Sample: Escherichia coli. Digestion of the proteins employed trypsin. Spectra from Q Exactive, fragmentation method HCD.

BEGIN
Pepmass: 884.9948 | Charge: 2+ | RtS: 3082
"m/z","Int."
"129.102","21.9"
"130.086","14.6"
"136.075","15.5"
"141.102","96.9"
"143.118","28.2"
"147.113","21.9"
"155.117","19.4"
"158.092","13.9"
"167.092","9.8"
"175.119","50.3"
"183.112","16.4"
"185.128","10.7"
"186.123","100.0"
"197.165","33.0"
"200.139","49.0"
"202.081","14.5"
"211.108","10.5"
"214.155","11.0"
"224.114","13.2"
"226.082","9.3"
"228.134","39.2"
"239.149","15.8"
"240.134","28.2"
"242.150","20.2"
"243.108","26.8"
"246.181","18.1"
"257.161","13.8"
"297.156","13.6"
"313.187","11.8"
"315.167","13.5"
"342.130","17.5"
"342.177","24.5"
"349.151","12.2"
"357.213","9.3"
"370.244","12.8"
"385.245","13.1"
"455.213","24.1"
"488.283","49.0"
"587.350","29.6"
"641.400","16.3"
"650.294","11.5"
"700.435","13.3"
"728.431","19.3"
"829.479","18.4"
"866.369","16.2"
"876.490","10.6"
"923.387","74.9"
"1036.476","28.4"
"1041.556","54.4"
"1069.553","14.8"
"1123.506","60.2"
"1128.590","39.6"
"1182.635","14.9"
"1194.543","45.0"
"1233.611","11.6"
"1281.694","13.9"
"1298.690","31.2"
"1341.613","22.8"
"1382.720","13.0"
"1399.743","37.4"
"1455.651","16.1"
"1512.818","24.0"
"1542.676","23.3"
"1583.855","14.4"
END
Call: (cam)-KALTGLSPDEIVNQVK
Estimated confidence: 65%
Could also be: K(cam)ALTGLSPDEIVNQVK, probability 25%
Protein's organism: Escherichia coli
Observed mass: 1767.975 Da
Interpreted peaks, taking the likeliest candidate:
- 129.102: y1-H2O
- 130.086: y1-NH3
- 147.113: y1
- 185.128: internal AL
- 186.123: b1
- 200.139: internal QV-CO
- 228.134: internal QV
- 239.149: b2-H2O
- 240.134: b2-NH3
- 243.108: internal NQ
- 246.181: y2
- 257.161: b2
- 342.130: internal PDE
- 342.177: internal VNQ
- 357.213: y3-NH3
- 370.244: b3
- 385.245: internal LTGL
- 455.213: internal PDEI
- 488.283: y4
- 587.350: y5
- 641.400: b6
- 700.435: y6
- 728.431: b7
- 829.479: y7
- 1041.556: y9
- 1069.553: b10
- 1128.590: y10
- 1182.635: b11
- 1281.694: b12
- 1298.690: y12
- 1382.720: y13-NH3
- 1399.743: y13
- 1512.818: y14
- 1583.855: y15